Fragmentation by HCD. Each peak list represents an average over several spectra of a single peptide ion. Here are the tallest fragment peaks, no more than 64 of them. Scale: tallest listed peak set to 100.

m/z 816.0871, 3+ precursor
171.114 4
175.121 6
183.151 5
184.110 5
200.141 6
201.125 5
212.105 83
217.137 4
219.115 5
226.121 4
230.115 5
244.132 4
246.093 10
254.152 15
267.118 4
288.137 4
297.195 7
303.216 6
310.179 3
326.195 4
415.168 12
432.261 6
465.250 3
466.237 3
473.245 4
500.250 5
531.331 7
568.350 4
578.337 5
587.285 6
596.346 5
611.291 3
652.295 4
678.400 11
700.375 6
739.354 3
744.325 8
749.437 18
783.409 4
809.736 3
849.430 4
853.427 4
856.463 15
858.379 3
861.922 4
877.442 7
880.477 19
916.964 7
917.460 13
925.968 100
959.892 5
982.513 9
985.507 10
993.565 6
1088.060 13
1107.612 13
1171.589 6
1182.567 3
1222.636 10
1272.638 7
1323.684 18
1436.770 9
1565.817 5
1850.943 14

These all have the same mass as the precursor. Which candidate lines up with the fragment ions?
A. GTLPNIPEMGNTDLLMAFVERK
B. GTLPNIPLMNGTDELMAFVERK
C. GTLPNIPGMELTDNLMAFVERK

Choose C, GTLPNIPGMELTDNLMAFVERK.

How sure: 0.99
Identified fragments: internal-PN-28 184.110 | internal-PN 212.105 | internal-AF 219.115 | b3-18 254.152 | y2 303.216 | internal-PGME 415.168 | y3 432.261 | b5-18 465.250 | b5-17 466.237 | y4 531.331 | a6 568.350 | b6-18 578.337 | b6 596.346 | y5 678.400 | y6 749.437 | y13^2+ 783.409 | y15^2+ 877.442 | y7 880.477 | y16-18^2+ 916.964 | y16-17^2+ 917.460 | y16^2+ 925.968 | y17^2+ 982.513 | y8 993.565 | y19^2+ 1088.060 | y9 1107.612 | y10 1222.636 | y11 1323.684 | y12 1436.770 | y13 1565.817 | y16 1850.943